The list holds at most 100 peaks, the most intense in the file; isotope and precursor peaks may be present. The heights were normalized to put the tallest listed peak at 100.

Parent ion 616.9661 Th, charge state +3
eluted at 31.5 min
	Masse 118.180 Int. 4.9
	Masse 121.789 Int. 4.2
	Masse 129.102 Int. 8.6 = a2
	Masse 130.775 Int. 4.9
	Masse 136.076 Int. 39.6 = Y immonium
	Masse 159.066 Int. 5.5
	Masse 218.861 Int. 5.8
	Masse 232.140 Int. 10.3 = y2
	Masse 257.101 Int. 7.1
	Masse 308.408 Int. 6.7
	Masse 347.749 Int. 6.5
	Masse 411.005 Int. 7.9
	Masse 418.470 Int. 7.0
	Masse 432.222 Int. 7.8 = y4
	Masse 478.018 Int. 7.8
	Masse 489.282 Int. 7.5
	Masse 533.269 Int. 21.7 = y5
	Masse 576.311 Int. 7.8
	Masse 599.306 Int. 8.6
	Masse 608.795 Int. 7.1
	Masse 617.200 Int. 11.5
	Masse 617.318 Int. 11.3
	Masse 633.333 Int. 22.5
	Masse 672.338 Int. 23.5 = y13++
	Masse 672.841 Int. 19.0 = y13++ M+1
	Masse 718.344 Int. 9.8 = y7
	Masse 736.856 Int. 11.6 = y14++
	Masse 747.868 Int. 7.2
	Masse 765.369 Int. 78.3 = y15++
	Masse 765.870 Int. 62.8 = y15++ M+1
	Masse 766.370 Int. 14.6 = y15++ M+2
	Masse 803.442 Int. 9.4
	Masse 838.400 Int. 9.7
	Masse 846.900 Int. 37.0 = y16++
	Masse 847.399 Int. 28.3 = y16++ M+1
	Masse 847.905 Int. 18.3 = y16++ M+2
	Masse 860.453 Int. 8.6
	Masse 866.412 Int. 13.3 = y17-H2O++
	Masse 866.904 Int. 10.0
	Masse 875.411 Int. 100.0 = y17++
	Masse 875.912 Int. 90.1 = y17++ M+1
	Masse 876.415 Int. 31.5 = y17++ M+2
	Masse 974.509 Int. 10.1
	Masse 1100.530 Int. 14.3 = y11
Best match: VGYGESRPVADNATAEGR (0.99)
Mods: none | Formula: C76H121N25O29 | Calculated mass: 1847.8762 Da | Matched intensity: 76% | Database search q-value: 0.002 | Residues whose order the peaks leave open: S6-R7, P8-D11, N12-A13, A15-E16, G17-R18

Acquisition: The proteins underwent trypsin digestion.